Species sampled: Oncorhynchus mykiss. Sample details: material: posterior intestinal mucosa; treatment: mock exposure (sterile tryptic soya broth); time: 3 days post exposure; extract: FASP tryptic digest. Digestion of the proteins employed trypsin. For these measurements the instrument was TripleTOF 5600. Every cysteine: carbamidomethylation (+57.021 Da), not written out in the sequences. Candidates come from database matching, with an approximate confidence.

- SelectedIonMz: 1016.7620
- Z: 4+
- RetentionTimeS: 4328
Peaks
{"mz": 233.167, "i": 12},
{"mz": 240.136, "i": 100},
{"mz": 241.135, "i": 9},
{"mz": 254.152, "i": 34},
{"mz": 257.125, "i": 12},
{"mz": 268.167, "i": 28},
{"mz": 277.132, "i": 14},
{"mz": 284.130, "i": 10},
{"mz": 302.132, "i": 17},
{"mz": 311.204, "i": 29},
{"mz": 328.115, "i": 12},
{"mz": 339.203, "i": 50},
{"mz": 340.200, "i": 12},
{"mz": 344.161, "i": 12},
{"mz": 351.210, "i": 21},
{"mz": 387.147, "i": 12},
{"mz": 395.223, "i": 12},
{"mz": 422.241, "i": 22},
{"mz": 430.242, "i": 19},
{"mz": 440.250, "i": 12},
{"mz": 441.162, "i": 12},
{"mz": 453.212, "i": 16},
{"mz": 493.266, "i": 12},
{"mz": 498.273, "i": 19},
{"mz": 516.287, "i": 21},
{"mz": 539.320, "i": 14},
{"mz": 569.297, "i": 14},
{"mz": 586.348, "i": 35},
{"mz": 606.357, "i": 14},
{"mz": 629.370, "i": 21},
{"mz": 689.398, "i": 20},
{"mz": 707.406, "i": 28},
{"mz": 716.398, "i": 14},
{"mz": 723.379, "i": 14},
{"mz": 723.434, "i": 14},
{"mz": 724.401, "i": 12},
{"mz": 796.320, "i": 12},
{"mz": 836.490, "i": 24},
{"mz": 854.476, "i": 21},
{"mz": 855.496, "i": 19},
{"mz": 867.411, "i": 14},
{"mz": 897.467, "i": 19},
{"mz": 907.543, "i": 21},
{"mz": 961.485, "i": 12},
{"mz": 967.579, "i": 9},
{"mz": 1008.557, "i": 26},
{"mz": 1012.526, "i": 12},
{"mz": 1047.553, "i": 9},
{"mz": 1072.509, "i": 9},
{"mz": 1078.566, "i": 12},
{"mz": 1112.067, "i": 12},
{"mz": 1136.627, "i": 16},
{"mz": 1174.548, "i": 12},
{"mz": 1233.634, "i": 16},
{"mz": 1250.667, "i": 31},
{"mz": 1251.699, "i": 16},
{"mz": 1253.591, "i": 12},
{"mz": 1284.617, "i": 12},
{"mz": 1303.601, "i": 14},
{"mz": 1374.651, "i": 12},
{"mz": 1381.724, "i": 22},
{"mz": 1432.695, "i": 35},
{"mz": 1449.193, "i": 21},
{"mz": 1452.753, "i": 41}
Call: TVPAAVPGITFLSGGQSEEEATQNLNAMNQTALHRPWK (90%)
Mass error: -0.8 ppm; Explained intensity: 52%; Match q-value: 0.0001; Residues the ladder does not order: T1-A5, P7-L12, S13-Q16, S17-E19, A21-T22, N24-N26, L33-H34, P36-K38
Fragment assignments:
| m/z | ion |
|---|---|
| 430.242 | y3 |
| 586.348 | y4 |
| 836.490 | y6 |
| 907.543 | y7 |
| 1008.557 | y8 |
| 1136.627 | y9 |
| 1250.667 | y10 |
| 1381.724 | y11 |
| 1452.753 | y12 |
| 897.467 | y15²⁺ |
| 961.485 | y16²⁺ |
| 1047.553 | y18²⁺ |
| 1112.067 | y19²⁺ |
| 1284.617 | y22²⁺ |
| 1449.193 | y26²⁺ |
| 440.250 | b5 |
| 539.320 | b6 |
| 1233.634 | y10-NH3 |
| 422.241 | b5-H2O |
| 1012.526 | precursor-NH3⁴⁺ |
| 240.136 | int PAA |
| 254.152 | int VPG |
| 268.167 | int VPA |
| 339.203 | int VPAA |
| 629.370 | int PGITFL |